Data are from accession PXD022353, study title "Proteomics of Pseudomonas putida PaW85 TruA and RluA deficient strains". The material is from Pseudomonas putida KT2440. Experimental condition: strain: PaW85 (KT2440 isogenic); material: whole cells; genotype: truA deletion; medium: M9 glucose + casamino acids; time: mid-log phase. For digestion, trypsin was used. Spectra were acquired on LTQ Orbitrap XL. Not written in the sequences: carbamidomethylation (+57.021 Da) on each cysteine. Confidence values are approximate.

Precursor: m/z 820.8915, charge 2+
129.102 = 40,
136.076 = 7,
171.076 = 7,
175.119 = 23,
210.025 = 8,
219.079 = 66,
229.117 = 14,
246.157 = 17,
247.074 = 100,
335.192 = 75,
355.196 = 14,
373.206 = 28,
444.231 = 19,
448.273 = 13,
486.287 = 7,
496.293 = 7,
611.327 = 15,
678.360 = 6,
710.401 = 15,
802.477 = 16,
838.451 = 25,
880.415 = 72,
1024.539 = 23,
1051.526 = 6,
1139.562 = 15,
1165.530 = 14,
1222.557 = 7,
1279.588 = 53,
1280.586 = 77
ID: LDLCDWQVDLHAR [probable]
Mods: only the fixed ones
Elemental formula: C71H109N21O22S
Monoisotopic mass: 1639.7777 Da
Mass error: -5.6 ppm
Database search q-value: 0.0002
Protein: Putative glucose-6-phosphate 1-epimerase (yeaD, Q88P33)
Protein positions: 121-133
Species: Pseudomonas putida
Measured neutral mass: 1639.768 Da
Peak assignments: 838.451 = y7 | 175.119 = y1 | 1024.539 = y8 | 246.157 = y2 | 710.401 = y6 | 611.327 = y5 | 1139.562 = y9 | 229.117 = b2 | 496.293 = y4